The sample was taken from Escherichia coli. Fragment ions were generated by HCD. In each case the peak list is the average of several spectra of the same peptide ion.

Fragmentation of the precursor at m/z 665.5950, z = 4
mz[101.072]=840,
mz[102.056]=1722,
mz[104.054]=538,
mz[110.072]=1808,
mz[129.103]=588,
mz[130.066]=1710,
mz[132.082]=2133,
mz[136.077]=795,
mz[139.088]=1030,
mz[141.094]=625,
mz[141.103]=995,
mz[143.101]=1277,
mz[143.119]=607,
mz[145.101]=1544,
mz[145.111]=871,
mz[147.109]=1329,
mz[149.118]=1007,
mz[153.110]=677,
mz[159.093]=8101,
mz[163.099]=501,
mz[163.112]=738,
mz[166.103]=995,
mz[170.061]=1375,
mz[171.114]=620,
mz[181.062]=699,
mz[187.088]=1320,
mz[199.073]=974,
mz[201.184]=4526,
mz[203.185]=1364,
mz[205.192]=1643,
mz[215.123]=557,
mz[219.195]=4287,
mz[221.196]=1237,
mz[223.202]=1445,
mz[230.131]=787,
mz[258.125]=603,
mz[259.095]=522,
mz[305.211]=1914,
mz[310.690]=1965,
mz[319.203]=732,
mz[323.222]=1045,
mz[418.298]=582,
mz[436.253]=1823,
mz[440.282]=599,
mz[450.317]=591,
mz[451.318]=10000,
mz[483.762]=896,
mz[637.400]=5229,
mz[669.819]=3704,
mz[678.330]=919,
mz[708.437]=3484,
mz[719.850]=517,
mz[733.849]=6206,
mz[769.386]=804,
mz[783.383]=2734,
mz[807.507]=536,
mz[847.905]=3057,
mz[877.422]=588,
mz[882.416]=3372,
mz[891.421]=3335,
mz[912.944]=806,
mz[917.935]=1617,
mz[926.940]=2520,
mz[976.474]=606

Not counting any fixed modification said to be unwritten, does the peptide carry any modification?
Modified: yes (an iTRAQ 8-plex tag on the N-terminus, carbamidomethylation on C7 and an iTRAQ 8-plex tag on K17).

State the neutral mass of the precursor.
M = (m/z − 1.00728) × 4 = 2658.351 Da.

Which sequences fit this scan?
1. (itraq8)-MSTWRPC(cam)DQVESAVAWK(itraq8) (near certain, 99%)

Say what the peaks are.
451.32: y1+ | 637.40: y2+ | 319.20: y2++ | 708.44: y3+ | 807.51: y4+ | 436.25: b1+ | 483.76: b5++ | 669.82: b8++ | 733.85: b9++ | 783.38: b10++ | 847.91: b11++ | 891.42: b12++ | 926.94: b13++ | 976.47: b14++ | 310.69: y2-NH3++ | 882.42: b12-H2O++ | 917.94: b13-H2O++ | 143.12: int AV-CO | 171.11: int AV | 230.13: int AW-CO | 258.13: int AW | 101.07: Q immonium | 102.06: E immonium | 104.05: M immonium | 159.09: W immonium | 305.21: intact tag

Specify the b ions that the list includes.
b1, b5, b8, b9, b10, b11, b12, b13 and b14.